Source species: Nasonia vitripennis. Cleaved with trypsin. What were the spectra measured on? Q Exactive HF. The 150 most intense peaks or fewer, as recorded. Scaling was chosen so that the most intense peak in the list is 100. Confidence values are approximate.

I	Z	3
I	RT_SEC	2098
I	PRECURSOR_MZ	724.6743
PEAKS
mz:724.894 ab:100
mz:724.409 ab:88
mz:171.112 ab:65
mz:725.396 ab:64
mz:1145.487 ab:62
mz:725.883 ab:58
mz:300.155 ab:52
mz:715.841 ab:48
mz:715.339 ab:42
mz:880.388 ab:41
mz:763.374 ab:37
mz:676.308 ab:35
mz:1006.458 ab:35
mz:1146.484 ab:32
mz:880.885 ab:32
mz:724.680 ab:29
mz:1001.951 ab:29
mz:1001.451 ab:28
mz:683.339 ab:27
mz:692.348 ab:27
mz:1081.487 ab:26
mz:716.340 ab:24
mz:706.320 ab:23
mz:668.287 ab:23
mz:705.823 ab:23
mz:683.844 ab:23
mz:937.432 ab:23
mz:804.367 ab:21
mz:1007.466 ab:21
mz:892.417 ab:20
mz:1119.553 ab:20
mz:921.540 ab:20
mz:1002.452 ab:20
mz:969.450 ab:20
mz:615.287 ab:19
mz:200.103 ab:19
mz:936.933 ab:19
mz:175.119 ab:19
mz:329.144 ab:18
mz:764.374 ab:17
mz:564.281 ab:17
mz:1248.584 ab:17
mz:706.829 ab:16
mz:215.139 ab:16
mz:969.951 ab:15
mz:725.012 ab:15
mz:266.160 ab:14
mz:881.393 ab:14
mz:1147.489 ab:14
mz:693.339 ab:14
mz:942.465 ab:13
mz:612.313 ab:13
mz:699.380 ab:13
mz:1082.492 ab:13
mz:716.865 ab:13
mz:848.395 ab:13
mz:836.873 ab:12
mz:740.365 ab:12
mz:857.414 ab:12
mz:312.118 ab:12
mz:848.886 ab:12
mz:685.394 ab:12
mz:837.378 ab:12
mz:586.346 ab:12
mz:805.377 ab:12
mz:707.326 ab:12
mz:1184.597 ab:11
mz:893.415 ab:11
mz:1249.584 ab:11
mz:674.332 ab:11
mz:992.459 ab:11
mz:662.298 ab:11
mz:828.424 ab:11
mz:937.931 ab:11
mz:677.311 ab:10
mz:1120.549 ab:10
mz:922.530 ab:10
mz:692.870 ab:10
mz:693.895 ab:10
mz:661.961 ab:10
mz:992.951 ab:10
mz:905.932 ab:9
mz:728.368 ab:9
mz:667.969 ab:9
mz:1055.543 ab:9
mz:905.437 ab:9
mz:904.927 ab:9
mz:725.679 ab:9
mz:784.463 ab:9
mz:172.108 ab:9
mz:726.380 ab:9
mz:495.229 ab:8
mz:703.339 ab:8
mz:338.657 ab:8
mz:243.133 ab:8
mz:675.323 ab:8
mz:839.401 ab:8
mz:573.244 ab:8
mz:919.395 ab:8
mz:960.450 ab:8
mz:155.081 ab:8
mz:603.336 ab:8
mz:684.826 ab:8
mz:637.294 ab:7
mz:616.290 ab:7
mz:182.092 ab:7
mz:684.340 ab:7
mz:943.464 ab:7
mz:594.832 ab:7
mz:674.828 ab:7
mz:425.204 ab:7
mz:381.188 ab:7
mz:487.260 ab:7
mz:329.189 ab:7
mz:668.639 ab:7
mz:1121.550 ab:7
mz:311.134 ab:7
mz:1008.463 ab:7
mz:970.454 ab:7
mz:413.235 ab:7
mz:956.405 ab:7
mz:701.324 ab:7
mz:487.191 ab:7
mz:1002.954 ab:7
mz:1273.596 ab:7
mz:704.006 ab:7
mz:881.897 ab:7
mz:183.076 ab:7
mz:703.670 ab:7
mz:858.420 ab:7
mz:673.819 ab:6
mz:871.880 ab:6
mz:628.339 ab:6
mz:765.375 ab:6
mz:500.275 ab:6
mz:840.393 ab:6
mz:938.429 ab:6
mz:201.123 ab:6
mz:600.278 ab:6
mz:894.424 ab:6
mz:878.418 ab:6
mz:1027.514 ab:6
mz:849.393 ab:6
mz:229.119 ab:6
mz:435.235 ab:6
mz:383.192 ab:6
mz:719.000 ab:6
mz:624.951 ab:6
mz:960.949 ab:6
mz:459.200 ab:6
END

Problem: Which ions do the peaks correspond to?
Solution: y1 175.119 | y5 676.308 | y5 2+ 338.657 | y6 804.367 | y7 919.395 | y9 1145.487 | y9 2+ 573.244 | y10 1273.596 | y10 2+ 637.294 | y11 2+ 705.823 | y13 2+ 836.873 | y14 2+ 880.388 | y15 2+ 936.933 | y15 3+ 624.951 | y16 2+ 1001.451 | y16 3+ 667.969 | b2 171.112 | b3 300.155 | b4 413.235 | b5 500.275 | b9 1027.514 | b12 2+ 684.826 | y5-CH4SO 612.313 | y6-CH4SO 740.365 | y9-CH4SO 1081.487 | y14-NH3 2+ 871.880 | y15-CH4SO 2+ 904.927 | y16-CH4SO 2+ 969.450 | prec-CH4SO 3+ 703.339 | prec-NH3 3+ 719.000 | internal DHK 381.188 | internal SFDH 487.191 | y5 M+1 677.311 | prec-CH4SO 3+ M+1 703.670 | prec-CH4SO 3+ M+2 704.006 | y11 2+ M+1 706.320 | y6 M+1 805.377 | y13 2+ M+1 837.378 | y14 2+ M+1 880.885 | y14 2+ M+2 881.393 | y14 2+ M+3 881.897 | y15 2+ M+1 937.432 | y15 2+ M+2 937.931 | y15 2+ M+3 938.429 | y16-CH4SO 2+ M+1 969.951 | y16-CH4SO 2+ M+2 970.454 | y16 2+ M+1 1001.951 | y16 2+ M+2 1002.452 | y16 2+ M+3 1002.954 | y9-CH4SO M+1 1082.492 | y9 M+1 1146.484 | y9 M+2 1147.489

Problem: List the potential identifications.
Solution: AVELSFDHKPEDQPEM(+15.99)QR, 99%
Further peaks fit a co-eluting peptide: QAELNEAQEM(+15.99)IR [z=2] - b2 200.103 | b3 329.144 | y3 435.235 | y4 564.281 | y6 763.374 | y7 892.417 | y8 1006.458 | y10 1248.584